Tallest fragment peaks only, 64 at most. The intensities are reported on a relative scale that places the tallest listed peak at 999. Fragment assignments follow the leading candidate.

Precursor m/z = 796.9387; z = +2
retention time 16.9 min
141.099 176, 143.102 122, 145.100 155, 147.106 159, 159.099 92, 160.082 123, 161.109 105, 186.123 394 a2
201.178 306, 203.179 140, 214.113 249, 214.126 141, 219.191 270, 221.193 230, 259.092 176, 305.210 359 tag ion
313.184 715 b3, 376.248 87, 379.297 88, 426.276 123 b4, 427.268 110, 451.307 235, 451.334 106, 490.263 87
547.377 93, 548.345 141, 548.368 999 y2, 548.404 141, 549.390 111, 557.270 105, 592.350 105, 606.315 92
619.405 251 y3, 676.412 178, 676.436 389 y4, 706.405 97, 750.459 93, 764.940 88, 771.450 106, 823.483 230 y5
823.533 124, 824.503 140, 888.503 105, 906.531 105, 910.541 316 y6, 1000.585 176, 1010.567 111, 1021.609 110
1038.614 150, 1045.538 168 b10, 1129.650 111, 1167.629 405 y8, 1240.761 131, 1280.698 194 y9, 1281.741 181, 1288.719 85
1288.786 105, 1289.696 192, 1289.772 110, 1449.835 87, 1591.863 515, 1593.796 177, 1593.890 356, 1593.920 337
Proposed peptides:
1. NVVIEQSFGAPK[iTRAQ8plex] - confident
Calculated monoisotopic mass: 1591.8877 Da | Precursor error: -15.6 ppm | Share of listed intensity explained: 36% | Cleavages seen: 7 of 11 | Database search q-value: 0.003

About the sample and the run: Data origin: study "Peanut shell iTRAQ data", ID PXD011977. The sample material stems from Arachis hypogaea. Experimental condition: run type: fraction series; material: shell; extract: high-pH reversed-phase peptide fraction; itraq channels: mixed treatment conditions. The digest was prepared with trypsin. The mass spectrometer was TripleTOF 5600.